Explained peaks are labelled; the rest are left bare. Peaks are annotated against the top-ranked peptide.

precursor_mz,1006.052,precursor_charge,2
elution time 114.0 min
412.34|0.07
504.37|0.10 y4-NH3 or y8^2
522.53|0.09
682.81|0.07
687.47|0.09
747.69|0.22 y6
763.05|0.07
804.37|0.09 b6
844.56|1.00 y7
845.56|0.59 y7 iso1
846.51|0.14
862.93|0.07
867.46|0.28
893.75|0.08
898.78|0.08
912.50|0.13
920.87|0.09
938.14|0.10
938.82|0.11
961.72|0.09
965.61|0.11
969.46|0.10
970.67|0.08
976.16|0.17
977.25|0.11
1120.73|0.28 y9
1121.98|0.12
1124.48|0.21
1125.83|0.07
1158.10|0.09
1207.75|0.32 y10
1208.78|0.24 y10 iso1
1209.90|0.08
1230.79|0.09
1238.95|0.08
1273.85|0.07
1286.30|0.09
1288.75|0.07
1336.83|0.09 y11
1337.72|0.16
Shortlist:
1. [Carbamyl]-LFQDKESLYPLLNFLK - 0.20
2. LFQDK[Carbamyl]ESLYPLLNFLK - 0.15
Precursor neutral mass: 2010.089 Da

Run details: Species in the dataset: Triticum aestivum and [Pennisetum] glaucum subsp. monodii. Experimental condition: extract: total protein, SDS-PAGE pre-fractionated, in-gel tryptic digest. The protease used was trypsin. The spectra come from LTQ Orbitrap Elite, and fragmentation was by CID. Fragments were measured at unit resolution, so match them within 0.5 m/z.